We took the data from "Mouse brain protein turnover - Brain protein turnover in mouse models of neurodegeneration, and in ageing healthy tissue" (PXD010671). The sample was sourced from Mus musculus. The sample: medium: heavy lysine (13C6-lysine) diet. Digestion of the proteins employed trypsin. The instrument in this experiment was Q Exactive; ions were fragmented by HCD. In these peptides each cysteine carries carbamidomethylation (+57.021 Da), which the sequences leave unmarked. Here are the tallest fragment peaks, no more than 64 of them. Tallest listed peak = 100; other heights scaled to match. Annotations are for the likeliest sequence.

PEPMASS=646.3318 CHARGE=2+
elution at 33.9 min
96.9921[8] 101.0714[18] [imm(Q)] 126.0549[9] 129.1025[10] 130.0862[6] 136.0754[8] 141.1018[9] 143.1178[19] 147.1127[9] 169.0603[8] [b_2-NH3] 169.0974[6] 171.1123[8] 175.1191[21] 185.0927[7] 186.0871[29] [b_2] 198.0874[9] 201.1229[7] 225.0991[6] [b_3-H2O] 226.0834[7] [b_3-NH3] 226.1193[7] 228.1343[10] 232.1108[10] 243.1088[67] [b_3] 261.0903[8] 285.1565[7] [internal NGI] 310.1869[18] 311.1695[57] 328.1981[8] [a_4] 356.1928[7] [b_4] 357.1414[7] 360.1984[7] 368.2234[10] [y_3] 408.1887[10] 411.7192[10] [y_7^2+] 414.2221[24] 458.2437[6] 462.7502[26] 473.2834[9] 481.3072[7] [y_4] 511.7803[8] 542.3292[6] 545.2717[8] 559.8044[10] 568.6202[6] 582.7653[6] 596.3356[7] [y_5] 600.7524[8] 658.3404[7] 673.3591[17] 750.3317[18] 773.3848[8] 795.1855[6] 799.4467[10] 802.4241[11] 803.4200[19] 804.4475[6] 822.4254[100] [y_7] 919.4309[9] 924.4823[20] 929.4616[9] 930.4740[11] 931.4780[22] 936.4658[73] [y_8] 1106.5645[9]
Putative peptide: ANGINPEDLSQK[Label:13C(6)] (prob. 0.99)